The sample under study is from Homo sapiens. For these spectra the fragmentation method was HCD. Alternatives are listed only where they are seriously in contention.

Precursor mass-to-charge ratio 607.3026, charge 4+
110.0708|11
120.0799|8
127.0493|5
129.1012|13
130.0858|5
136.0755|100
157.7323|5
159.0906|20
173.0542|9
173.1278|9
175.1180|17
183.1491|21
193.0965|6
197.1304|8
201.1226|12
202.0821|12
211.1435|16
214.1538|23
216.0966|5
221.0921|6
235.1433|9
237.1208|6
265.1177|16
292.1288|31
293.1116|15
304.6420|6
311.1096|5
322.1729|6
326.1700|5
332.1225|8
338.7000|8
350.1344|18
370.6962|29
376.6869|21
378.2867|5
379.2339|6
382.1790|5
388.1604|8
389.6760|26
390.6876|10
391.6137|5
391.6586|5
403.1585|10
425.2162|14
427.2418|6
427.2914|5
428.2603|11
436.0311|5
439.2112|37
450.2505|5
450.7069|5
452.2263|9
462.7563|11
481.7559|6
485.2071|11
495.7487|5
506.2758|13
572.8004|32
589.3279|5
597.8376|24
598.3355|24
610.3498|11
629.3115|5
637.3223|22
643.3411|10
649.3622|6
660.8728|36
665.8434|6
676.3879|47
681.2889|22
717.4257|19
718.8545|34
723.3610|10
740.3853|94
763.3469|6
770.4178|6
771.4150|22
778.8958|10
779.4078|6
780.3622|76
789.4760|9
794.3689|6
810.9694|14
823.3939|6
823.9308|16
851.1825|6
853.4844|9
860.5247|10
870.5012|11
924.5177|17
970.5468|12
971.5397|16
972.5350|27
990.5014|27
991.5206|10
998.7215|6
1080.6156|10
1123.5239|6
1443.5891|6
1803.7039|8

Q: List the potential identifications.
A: {"GDGVTHNVPIYEGYALPHAIM(+15.99)R": 0.99}

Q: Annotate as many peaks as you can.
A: 175.12 y1 | 506.28 y4 | 643.34 y5 | 322.17 y5 2+ | 740.39 y6 | 370.70 y6 2+ | 853.48 y7 | 427.24 y7 2+ | 924.52 y8 | 462.76 y8 2+ | 572.80 y10 2+ | 637.32 y11 2+ | 425.22 y11 3+ | 718.85 y12 2+ | 823.93 y14 2+ | 173.05 b2 | 681.29 b7 | 780.36 b8 | 390.69 b8 2+ | 439.21 b9 2+ | 990.50 b10 | 495.75 b10 2+ | 676.39 y6-CH4SO | 723.36 y6-NH3 | 338.70 y6-CH4SO 2+ | 789.48 y7-CH4SO | 763.35 b8-NH3 | 382.18 b8-NH3 2+ | 202.08 a3 | 173.13 int(VT-CO) | 183.15 int(PI-CO) | 193.10 int(GY-CO) | 197.13 int(VP) | 201.12 int(VT) | 211.14 int(PI) | 221.09 int(GY) | 265.12 int(YE-CO) | 292.13 int(GYA) | 293.11 int(YE) | 332.12 int(YEG-H2O) | 350.13 int(YEG) | 452.23 int(VTHN) | 110.07 imm(H) | 136.08 imm(Y)

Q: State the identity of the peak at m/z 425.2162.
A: Ion: y11 3+. m/z: 425.2162. Corresponds to the last 11 residues (EGYALPHAIMR), charge 3+.

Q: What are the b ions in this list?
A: b2, b7, b8, b9 and b10.